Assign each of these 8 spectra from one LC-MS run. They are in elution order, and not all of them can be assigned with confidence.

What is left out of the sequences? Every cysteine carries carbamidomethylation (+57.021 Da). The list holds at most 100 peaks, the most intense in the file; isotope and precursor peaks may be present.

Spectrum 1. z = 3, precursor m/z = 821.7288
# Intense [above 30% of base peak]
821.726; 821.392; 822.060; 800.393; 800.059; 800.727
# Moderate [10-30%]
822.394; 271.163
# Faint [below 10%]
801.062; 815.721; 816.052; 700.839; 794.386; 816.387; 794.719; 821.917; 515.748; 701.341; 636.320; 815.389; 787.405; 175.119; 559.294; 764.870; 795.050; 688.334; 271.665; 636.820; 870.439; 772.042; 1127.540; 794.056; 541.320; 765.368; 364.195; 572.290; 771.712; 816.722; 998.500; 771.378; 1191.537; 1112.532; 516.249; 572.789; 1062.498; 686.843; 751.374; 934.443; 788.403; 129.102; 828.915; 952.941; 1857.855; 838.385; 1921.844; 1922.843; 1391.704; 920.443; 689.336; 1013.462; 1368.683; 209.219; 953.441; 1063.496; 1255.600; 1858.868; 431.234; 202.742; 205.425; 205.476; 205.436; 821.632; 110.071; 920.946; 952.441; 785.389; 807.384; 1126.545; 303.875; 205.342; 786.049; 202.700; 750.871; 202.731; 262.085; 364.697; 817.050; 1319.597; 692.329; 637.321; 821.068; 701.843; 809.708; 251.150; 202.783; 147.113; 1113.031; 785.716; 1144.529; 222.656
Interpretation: RRLDGESSELQEQM[+15.9949]VEQQQR isolated at M+1, 0.99
Mods: oxidation on M14; Chemical formula: C97H164N34O39S; Share of listed intensity explained: 92%; Bonds covered: 12 of 19; From protein: Myosin-14 (MYH14, Q7Z406)
Labelled peaks:
- p(3+) iso1, 821.726
- p(3+), 821.392
- p(3+) iso2, 822.060
- p-CH4SO(3+) iso1, 800.393
- p-CH4SO(3+), 800.059
- p-CH4SO(3+) iso2, 800.727
- p(3+) iso3, 822.394
- b4(2+), 271.163
- p-CH4SO(3+) iso3, 801.062
- p-NH3(3+), 815.721
- p-NH3(3+) iso1, 816.052
- b12(2+), 700.839
- p-NH3(3+) iso2, 816.387
- b9(2+), 515.748
- b12(2+) iso1, 701.341
- b11(2+), 636.320
- p-H2O(3+), 815.389
- y6, 787.405
- y1, 175.119
- y4, 559.294
- b13(2+), 764.870
- y5, 688.334
- b4(2+) iso1, 271.665
- b11(2+) iso1, 636.820
- y7-CH4SO, 870.439
- y9-CH4SO, 1127.540
- b4, 541.320
- b13(2+) iso1, 765.368
- b6(2+), 364.195
- b10(2+), 572.290
- p-NH3(3+) iso3, 816.722
- y8-CH4SO, 998.500
- y9, 1191.537
- b9(2+) iso1, 516.249
- b10(2+) iso1, 572.789
- y8, 1062.498
- y7, 934.443
- y6 iso1, 788.403
- b16(2+) iso1, 952.941
- y16-CH4SO, 1857.855
- b14(2+), 838.385
- y16, 1921.844
- y16 iso1, 1922.843
- y5 iso1, 689.336
- b9-NH3, 1013.462
- y11-CH4SO, 1368.683
- b16(2+) iso2, 953.441
- y8 iso1, 1063.496
- y10-CH4SO, 1255.600
- y16-CH4SO iso1, 1858.868
- y3, 431.234
- b16(2+), 952.441
- b10-NH3, 1126.545
- b6(2+) iso1, 364.697
- y10, 1319.597
- b12-NH3(2+), 692.329
- b11(2+) iso2, 637.321
- b12(2+) iso2, 701.843
- b19(2+), 1144.529

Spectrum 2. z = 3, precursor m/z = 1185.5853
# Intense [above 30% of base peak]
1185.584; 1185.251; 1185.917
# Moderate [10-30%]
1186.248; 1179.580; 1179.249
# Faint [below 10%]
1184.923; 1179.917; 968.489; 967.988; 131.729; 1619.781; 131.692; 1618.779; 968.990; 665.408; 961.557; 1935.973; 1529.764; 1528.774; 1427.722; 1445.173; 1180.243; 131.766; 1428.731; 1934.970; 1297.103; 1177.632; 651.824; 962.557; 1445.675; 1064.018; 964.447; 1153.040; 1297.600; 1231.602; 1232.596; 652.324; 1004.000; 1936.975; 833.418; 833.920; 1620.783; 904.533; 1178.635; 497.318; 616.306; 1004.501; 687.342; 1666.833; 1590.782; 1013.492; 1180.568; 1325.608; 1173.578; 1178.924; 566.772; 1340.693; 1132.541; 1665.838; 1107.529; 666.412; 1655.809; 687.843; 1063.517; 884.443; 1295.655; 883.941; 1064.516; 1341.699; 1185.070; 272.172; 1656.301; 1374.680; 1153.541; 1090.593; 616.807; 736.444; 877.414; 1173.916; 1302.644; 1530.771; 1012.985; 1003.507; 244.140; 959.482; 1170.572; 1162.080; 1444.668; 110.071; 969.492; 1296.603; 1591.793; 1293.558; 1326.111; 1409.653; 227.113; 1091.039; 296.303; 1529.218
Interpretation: SRPQASSYSPAVAASSAPATHTSYSEGPAAPAPKPR isolated at M+2, 0.99
Mods: none; Chemical formula: C153H238N46O52; Share of listed intensity explained: 90%; Bonds covered: 22 of 35; From protein: Isoform 2 of LIM domain-binding protein 3 (LDB3, O75112-2)
Labelled peaks:
- p(3+) iso2, 1185.584
- p(3+) iso1, 1185.251
- p(3+) iso3, 1185.917
- p-NH3(3+) iso1, 1179.580
- p-NH3(3+), 1179.249
- p(3+), 1184.923
- p-NH3(3+) iso2, 1179.917
- y19(2+) iso1, 968.489
- y19(2+), 967.988
- b17 iso1, 1619.781
- b17, 1618.779
- y19(2+) iso2, 968.990
- y6, 665.408
- y10, 961.557
- y19 iso1, 1935.973
- y15, 1528.774
- y14, 1427.722
- b30(2+) iso1, 1445.173
- p-NH3(3+) iso3, 1180.243
- y14 iso1, 1428.731
- y19, 1934.970
- b26(2+) iso1, 1297.103
- y12, 1177.632
- b13(2+), 651.824
- y10 iso1, 962.557
- b30(2+) iso2, 1445.675
- b22(2+) iso1, 1064.018
- b9, 964.447
- b26(2+) iso2, 1297.600
- b12, 1231.602
- b12 iso1, 1232.596
- b13(2+) iso1, 652.324
- y20(2+) iso1, 1004.000
- y19 iso2, 1936.975
- y16(2+), 833.418
- y16(2+) iso1, 833.920
- b17 iso2, 1620.783
- y9, 904.533
- y12 iso1, 1178.635
- y4, 497.318
- b12(2+), 616.306
- y20(2+) iso2, 1004.501
- b14(2+), 687.342
- y16 iso1, 1666.833
- a17, 1590.782
- b21(2+) iso1, 1013.492
- p-H2O(3+), 1178.924
- b11(2+), 566.772
- y13, 1340.693
- b11, 1132.541
- y16, 1665.838
- y6 iso1, 666.412
- b14(2+) iso1, 687.843
- b22(2+), 1063.517
- y17(2+) iso1, 884.443
- y17(2+), 883.941
- b22(2+) iso2, 1064.516
- y13 iso1, 1341.699
- y2, 272.172
- y11, 1090.593
- b12(2+) iso1, 616.807
- y7, 736.444
- b8, 877.414
- b13, 1302.644
- b21(2+), 1012.985
- y20(2+), 1003.507
- b2, 244.140
- y19-NH3(2+), 959.482
- b30(2+), 1444.668
- imm H, 110.071
- y19(2+) iso3, 969.492
- b26(2+), 1296.603
- a17 iso1, 1591.793
- b2-NH3, 227.113

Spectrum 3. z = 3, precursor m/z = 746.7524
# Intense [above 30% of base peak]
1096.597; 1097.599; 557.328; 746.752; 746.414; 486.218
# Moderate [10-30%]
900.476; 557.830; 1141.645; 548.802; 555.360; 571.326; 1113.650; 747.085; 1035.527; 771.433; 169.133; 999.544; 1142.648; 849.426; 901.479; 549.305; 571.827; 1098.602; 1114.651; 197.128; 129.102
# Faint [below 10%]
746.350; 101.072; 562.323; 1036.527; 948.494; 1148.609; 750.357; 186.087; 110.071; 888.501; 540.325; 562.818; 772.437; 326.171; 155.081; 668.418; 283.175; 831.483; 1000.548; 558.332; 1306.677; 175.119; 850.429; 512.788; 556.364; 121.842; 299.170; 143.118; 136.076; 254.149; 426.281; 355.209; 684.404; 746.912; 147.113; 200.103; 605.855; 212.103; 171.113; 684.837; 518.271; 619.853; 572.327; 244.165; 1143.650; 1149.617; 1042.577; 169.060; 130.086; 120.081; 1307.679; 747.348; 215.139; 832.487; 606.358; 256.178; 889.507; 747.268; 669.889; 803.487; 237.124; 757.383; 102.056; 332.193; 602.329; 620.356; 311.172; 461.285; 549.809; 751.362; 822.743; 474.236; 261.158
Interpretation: VRAVNKYGPGVPVESEPIVAR isolated at M+1, 0.99
Mods: none; Chemical formula: C100H165N29O29; Share of listed intensity explained: 67%; Bonds covered: 14 of 20; From protein: Titin (TTN, Q8WZ42)
Labelled peaks:
- y10, 1096.597
- y10 iso1, 1097.599
- p(3+) iso1, 746.752
- p(3+), 746.414
- y8, 900.476
- b11, 1141.645
- y10(2+), 548.802
- y5, 555.360
- b11(2+), 571.326
- a11, 1113.650
- p(3+) iso2, 747.085
- y7, 771.433
- VP-CO internal, 169.133
- y9, 999.544
- b11 iso1, 1142.648
- y8 iso1, 901.479
- y10(2+) iso1, 549.305
- b11(2+) iso1, 571.827
- y10 iso2, 1098.602
- a11 iso1, 1114.651
- VP internal, 197.128
- b11-H2O(2+), 562.323
- b8, 888.501
- b5, 540.325
- b11-NH3(2+), 562.818
- y7 iso1, 772.437
- PVE internal, 326.171
- GP internal, 155.081
- b6, 668.418
- b7, 831.483
- y9 iso1, 1000.548
- y1, 175.119
- b10-H2O(2+), 512.788
- y5 iso1, 556.364
- AV-CO internal, 143.118
- imm Y, 136.076
- PGV internal, 254.149
- b4, 426.281
- y6, 684.404
- GPG internal, 212.103
- AV internal, 171.113
- b12(2+), 619.853
- b11(2+) iso2, 572.327
- b11 iso2, 1143.650
- b10, 1042.577
- b2-NH3(2+), 120.081
- b7 iso1, 832.487
- b2, 256.178
- b8 iso1, 889.507
- a7, 803.487
- imm E, 102.056
- b12(2+) iso1, 620.356
- GPGV internal, 311.172
- y10(2+) iso2, 549.809

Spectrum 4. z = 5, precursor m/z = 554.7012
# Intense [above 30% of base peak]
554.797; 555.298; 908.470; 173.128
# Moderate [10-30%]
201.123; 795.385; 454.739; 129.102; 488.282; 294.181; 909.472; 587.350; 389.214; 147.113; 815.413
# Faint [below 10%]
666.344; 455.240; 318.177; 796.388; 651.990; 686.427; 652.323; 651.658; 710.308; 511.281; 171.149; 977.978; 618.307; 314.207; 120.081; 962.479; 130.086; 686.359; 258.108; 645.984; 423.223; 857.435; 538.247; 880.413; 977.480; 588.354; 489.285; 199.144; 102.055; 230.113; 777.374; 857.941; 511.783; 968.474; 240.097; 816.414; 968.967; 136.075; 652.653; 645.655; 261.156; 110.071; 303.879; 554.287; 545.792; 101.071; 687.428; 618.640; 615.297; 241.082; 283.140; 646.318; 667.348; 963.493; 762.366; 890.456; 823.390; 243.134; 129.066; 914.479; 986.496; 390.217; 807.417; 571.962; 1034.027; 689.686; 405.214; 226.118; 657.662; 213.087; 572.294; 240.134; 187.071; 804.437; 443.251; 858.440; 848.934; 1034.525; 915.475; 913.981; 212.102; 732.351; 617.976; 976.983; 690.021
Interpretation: QEPPKIHLDCP[+15.9949]GRIPDTIVVVAGNK, 0.30
Labelled peaks:
- y1-H2O, 129.102
- y5, 488.282
- y6(2+), 294.181
- y6, 587.350
- y4, 389.214
- y1, 147.113
- y3, 318.177
- b17-NH3(2+) iso1, 977.978
- TIV internal, 314.207
- y1-NH3, 130.086
- b2, 258.108
- b17-NH3(2+), 977.480
- y6 iso1, 588.354
- y5 iso1, 489.285
- imm E, 102.055
- a2, 230.113
- b2-H2O, 240.097
- y2, 261.156
- imm H, 110.071
- a1, 101.071
- b2-NH3, 241.082
- y17(2+) iso1, 914.479
- y4 iso1, 390.217
- b18-NH3(2+), 1034.027
- b17(3+), 657.662
- b18-NH3(2+) iso1, 1034.525
- y17(2+), 913.981
- b17-H2O(2+), 976.983

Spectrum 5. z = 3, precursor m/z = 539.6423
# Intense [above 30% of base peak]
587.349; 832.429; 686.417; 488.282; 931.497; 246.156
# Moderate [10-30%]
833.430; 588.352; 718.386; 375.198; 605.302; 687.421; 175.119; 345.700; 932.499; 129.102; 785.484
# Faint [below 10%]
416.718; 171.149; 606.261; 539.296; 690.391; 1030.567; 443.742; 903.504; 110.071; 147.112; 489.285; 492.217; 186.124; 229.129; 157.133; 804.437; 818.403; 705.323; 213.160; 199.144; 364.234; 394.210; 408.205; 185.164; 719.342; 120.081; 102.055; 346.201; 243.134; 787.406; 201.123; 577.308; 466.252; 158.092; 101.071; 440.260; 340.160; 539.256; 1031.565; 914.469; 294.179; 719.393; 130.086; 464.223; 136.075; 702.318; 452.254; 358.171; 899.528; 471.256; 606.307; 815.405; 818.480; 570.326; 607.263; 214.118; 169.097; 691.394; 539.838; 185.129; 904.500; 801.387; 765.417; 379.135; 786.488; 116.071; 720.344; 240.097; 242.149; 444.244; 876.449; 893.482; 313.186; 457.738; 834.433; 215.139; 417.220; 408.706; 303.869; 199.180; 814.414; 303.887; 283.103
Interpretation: LLHD[-18.0106]SGLNVVVLEAR, 0.70; or LLHDS[-18.0106]GLNVVVLEAR, 0.20
From protein: Amine oxidase [flavin-containing] B (MAOB, P27338)
Labelled peaks (first sequence):
- y5, 587.349
- b8, 832.429
- y6, 686.417
- y4, 488.282
- b9, 931.497
- y2, 246.156
- b8 iso1, 833.430
- y5 iso1, 588.352
- b7, 718.386
- y3, 375.198
- b6, 605.302
- y6 iso1, 687.421
- y1, 175.119
- b9 iso1, 932.499
- y7, 785.484
- b8(2+), 416.718
- VV-CO internal, 171.149
- a7, 690.391
- b10, 1030.567
- a9, 903.504
- imm H, 110.071
- y4 iso1, 489.285
- NV-CO internal, 186.124
- y2-NH3, 229.129
- a8, 804.437
- VL internal, 213.160
- VV internal, 199.144
- b3, 364.234
- b8-NH3(2+), 408.205
- VL-CO internal, 185.164
- imm E, 102.055
- LE internal, 243.134
- a6, 577.308
- b9(2+), 466.252
- y1-NH3, 158.092
- b10 iso1, 1031.565
- b9-NH3, 914.469
- y5(2+), 294.179
- b7 iso1, 719.393
- y3-NH3, 358.171
- y8, 899.528
- y4-NH3, 471.256
- b6 iso1, 606.307
- b8-NH3, 815.405
- y5-NH3, 570.326
- NV internal, 214.118
- a7 iso1, 691.394
- a9 iso1, 904.500
- HD[-18.0106]SG internal, 379.135
- y7 iso1, 786.488
- NVV internal, 313.186
- b9-NH3(2+), 457.738
- b8 iso2, 834.433
- LE-CO internal, 215.139
- b8(2+) iso1, 417.220
- b8-NH3(2+) iso1, 408.706
- a2, 199.180
- b8-H2O, 814.414

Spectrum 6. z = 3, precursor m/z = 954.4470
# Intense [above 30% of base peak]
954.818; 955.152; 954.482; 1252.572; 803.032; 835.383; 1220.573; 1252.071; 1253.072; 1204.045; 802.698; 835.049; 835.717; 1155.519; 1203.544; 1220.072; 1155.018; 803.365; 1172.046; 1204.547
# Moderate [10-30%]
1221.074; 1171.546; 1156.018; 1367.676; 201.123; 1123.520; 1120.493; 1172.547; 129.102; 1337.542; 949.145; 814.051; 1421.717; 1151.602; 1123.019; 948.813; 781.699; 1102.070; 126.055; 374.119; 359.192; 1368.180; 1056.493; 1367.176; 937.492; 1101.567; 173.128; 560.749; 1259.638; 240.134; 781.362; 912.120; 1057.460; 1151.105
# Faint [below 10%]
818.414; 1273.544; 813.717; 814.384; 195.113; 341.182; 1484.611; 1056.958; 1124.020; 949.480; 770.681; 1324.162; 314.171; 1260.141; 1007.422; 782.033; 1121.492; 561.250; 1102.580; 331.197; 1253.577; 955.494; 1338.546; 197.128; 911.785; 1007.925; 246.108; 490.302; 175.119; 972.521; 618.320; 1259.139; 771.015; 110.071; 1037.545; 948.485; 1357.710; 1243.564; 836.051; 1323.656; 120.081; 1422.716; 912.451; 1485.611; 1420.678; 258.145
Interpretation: ISGTPPPVVTW[+3.9949]THFGCPM[+15.9949]EESENLR, 0.85
Mods: oxidation to kynurenine on W11 and oxidation on M18; Chemical formula: C124H189N33O41S2; Share of listed intensity explained: 48%; Bonds covered: 12 of 24; From protein: Striated muscle preferentially expressed protein kinase (SPEG, Q15772)
Labelled peaks:
- y21(2+) iso1, 1252.572
- y21-CH4SO(2+) iso1, 1220.573
- y21(2+), 1252.071
- y21(2+) iso2, 1253.072
- y20(2+) iso1, 1204.045
- y19(2+) iso1, 1155.519
- y20(2+), 1203.544
- y21-CH4SO(2+), 1220.072
- y19(2+), 1155.018
- y20-CH4SO(2+) iso1, 1172.046
- y20(2+) iso2, 1204.547
- y21-CH4SO(2+) iso2, 1221.074
- y20-CH4SO(2+), 1171.546
- y19(2+) iso2, 1156.018
- b2, 201.123
- y19-CH4SO(2+) iso1, 1123.520
- y9, 1120.493
- y20-CH4SO(2+) iso2, 1172.547
- y11, 1337.542
- y19-CH4SO(2+), 1123.019
- b4, 359.192
- y9-CH4SO, 1056.493
- a2, 173.128
- y9(2+), 560.749
- b3-H2O, 240.134
- y17(2+) iso1, 1057.460
- y11-CH4SO, 1273.544
- b4-H2O, 341.182
- y12, 1484.611
- y17(2+), 1056.958
- y19-CH4SO(2+) iso2, 1124.020
- y16(2+), 1007.422
- y9 iso1, 1121.492
- y9(2+) iso1, 561.250
- a4, 331.197
- y21(2+) iso3, 1253.577
- y11 iso1, 1338.546
- y16(2+) iso1, 1007.925
- SGT internal, 246.108
- PPPVV internal, 490.302
- y1, 175.119
- y5, 618.320
- imm H, 110.071
- y21-NH3(2+), 1243.564
- imm F, 120.081
- y12 iso1, 1485.611
- b3, 258.145

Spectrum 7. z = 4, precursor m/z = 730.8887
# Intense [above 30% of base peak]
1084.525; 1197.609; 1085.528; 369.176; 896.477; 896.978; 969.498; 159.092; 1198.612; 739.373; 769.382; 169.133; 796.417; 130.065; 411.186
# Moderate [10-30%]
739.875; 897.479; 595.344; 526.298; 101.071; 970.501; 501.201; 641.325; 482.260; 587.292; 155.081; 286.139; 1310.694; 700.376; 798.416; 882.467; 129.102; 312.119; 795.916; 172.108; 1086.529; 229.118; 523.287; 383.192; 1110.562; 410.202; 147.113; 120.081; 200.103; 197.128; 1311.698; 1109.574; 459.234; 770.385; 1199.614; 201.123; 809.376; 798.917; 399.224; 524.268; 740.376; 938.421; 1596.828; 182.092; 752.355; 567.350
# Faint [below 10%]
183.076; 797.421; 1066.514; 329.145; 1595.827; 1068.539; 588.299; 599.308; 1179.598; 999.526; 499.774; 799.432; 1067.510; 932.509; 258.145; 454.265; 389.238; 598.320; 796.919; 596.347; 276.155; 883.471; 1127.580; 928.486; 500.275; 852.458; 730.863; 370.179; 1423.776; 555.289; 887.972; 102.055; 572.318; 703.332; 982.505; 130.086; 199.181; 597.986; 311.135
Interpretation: QAEVIKGSWQPVGDLLIDSLQDHLEK isolated at M+2, 0.99
Mods: none; Chemical formula: C130H208N34O42; Share of listed intensity explained: 84%; Bonds covered: 17 of 25; From protein: Dystrophin (DMD, P11532)
Labelled peaks:
- y9, 1084.525
- y10, 1197.609
- y9 iso1, 1085.528
- PVGD internal, 369.176
- y16(2+), 896.477
- y16(2+) iso1, 896.978
- y8, 969.498
- imm W, 159.092
- y10 iso1, 1198.612
- b14-H2O(2+), 739.373
- y6, 769.382
- PV-CO internal, 169.133
- b8-NH3, 796.417
- b4-NH3, 411.186
- b14-H2O(2+) iso1, 739.875
- y16(2+) iso2, 897.479
- PVGDLL internal, 595.344
- y4, 526.298
- a1, 101.071
- y8 iso1, 970.501
- y5, 641.325
- PVGDL internal, 482.260
- GDL internal, 286.139
- y11, 1310.694
- y14(2+), 798.416
- y7, 882.467
- y1-H2O, 129.102
- b3-NH3, 312.119
- b15-H2O(2+), 795.916
- a2, 172.108
- y9 iso2, 1086.529
- EV internal, 229.118
- b5-H2O, 523.287
- b10-NH3, 1110.562
- b4-H2O, 410.202
- y1, 147.113
- b2, 200.103
- PV internal, 197.128
- y11 iso1, 1311.698
- b10-H2O, 1109.574
- KGSW internal, 459.234
- y6 iso1, 770.385
- y10 iso2, 1199.614
- SL internal, 201.123
- y14(2+) iso1, 798.917
- GDLL internal, 399.224
- b5-NH3, 524.268
- b14-H2O(2+) iso2, 740.376
- y14 iso1, 1596.828
- b2-H2O, 182.092
- y6-NH3, 752.355
- b2-NH3, 183.076
- b8-NH3 iso1, 797.421
- y9-H2O, 1066.514
- b3, 329.145
- y14, 1595.827
- y10(2+), 599.308
- y10-H2O, 1179.598
- b9, 999.526
- y9-H2O iso1, 1067.510
- y2-H2O, 258.145
- y3, 389.238
- y16(3+) iso1, 598.320
- PVGDLL internal iso1, 596.347
- y2, 276.155
- y7 iso1, 883.471
- b10, 1127.580
- b16-H2O(2+), 852.458
- PVGD internal iso1, 370.179
- y12, 1423.776
- b10-H2O(2+), 555.289
- y16-NH3(2+), 887.972
- imm E, 102.055
- b9-NH3, 982.505
- y1-NH3, 130.086
- y16(3+), 597.986
- b3-H2O, 311.135

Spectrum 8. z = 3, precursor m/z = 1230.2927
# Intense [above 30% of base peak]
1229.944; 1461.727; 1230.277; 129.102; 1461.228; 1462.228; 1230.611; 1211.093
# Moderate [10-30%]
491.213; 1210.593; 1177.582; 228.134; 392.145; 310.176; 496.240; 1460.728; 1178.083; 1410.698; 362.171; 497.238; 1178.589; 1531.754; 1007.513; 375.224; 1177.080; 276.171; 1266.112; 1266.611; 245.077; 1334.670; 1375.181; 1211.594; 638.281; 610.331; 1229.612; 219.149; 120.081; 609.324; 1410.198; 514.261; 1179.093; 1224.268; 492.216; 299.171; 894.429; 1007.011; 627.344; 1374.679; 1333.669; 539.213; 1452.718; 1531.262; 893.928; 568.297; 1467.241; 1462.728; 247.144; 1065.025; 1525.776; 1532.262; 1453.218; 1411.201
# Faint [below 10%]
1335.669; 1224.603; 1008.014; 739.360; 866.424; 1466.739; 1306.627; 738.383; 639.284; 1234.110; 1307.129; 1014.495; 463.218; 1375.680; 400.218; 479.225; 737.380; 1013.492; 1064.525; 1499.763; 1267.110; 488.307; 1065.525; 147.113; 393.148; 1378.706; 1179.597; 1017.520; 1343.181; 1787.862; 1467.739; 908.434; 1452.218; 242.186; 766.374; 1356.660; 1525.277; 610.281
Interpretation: LNATNIELATVQPGQNFHM[+15.9949]FTKEELEEVIKDI isolated at M+1, 0.65; or LNATNIELATVQP[+15.9949]GQNFHMFTKEELEEVIKDI isolated at M+1, 0.20
From protein: Proteasome subunit alpha type-5 (PSMA5, P28066)
Labelled peaks (first sequence):
- y20(2+) iso1, 1211.093
- y20(2+), 1210.593
- b2, 228.134
- y24(2+) iso1, 1410.698
- y20-CH4SO(2+), 1178.589
- y26(2+) iso1, 1531.754
- y3, 375.224
- y21-NH3(2+), 1266.112
- y21-NH3(2+) iso1, 1266.611
- y23(2+) iso1, 1375.181
- y20(2+) iso2, 1211.594
- imm F, 120.081
- y24(2+), 1410.198
- b5, 514.261
- y20-CH4SO(2+) iso1, 1179.093
- b3, 299.171
- b6, 627.344
- y23(2+), 1374.679
- y26(2+), 1531.262
- y25(2+) iso1, 1467.241
- y26(2+) iso2, 1532.262
- y24(2+) iso2, 1411.201
- b7-NH3, 739.360
- y25(2+), 1466.739
- b7-H2O, 738.383
- y23(2+) iso2, 1375.680
- b4, 400.218
- y21-NH3(2+) iso2, 1267.110
- y4, 488.307
- y20-CH4SO(2+) iso2, 1179.597
- y25(2+) iso2, 1467.739

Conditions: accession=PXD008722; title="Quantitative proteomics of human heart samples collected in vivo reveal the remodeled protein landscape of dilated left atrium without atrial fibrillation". Organism: Homo sapiens. The sample was digested using trypsin. Spectra were recorded on Q Exactive using HCD fragmentation.